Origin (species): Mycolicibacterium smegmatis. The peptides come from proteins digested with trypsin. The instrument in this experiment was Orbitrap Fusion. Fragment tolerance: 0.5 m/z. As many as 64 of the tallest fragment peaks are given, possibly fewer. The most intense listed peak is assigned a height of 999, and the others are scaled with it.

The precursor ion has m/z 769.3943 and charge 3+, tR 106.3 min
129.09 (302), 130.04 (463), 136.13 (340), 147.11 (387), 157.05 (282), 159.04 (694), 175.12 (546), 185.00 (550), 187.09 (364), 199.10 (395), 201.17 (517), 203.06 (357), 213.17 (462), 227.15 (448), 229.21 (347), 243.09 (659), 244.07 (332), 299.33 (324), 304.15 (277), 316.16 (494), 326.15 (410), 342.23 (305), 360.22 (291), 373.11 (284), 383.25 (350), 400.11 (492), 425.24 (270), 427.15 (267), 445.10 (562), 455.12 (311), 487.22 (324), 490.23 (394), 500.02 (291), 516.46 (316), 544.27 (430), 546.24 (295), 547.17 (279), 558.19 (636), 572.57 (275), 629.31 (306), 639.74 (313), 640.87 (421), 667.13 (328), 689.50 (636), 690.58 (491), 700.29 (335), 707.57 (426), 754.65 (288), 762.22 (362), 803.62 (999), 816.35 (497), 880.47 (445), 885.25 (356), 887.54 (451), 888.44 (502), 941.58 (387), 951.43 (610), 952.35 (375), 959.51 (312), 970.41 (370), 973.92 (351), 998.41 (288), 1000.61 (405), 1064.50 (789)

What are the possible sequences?
1. SDIEVIETELILADM[Oxidation]QTLEK, 99%

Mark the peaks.
129.09 y_1-H2O | 147.11 y_1 | 175.12 a_2 | 203.06 b_2 | 316.16 b_3 | 427.15 b_4-H2O | 445.10 b_4 | 490.23 y_4 | 544.27 b_5 | 880.47 y_7 | 887.54 b_8 | 951.43 y_8 | 952.35 y_8+i | 959.51 b_17^2 | 998.41 b_9-H2O | 1064.50 y_9

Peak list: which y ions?
y1, y4, y7, y8 and y9.